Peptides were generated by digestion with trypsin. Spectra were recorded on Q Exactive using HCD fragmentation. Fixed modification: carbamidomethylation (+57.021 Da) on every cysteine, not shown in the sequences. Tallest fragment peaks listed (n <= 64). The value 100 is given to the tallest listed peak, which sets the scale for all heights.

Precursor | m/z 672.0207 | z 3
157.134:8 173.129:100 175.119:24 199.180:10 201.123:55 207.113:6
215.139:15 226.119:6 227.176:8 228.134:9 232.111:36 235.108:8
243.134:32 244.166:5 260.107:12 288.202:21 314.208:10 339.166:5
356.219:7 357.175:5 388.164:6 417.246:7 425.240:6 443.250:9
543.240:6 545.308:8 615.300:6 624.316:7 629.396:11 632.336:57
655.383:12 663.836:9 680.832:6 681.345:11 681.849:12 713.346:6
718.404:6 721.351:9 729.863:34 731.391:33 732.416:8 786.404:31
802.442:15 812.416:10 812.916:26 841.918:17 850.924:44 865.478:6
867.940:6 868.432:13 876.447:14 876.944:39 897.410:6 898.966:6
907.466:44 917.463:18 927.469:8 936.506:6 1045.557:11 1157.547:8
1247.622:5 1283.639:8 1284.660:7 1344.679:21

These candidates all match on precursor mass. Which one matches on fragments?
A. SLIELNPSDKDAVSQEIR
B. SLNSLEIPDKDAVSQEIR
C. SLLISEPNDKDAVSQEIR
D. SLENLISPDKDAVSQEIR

Which one? A, SLIELNPSDKDAVSQEIR.

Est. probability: 99%
Assignments: 173.13 (a2) | 632.34 (y5) | 201.12 (b2) | 907.47 (y16^2+) | 850.92 (y15^2+) | 729.86 (y13^2+) | 243.13 (int(IE)) | 786.40 (y14^2+) | 175.12 (y1) | 1344.68 (y12) | 288.20 (y2) | 917.46 (y8) | 841.92 (y15-H2O^2+) | 802.44 (y7) | 215.14 (int(IE-CO)) | 1045.56 (y9) | 314.21 (b3) | 199.18 (int(LI-CO)) | 443.25 (b4) | 228.13 (int(LN)) | 663.84 (y12-H2O^2+) | 721.35 (y13-NH3^2+) | 1283.64 (b12) | 545.31 (y4) | 227.18 (int(LI)) | 417.25 (y3) | 356.22 (int(LIE)) | 624.32 (y11^2+) | 425.24 (b4-H2O) | 543.24 (int(PSDKD)) | 357.18 (int(ELN)) | 339.17 (int(ELN-H2O)) | 1247.62 (y11)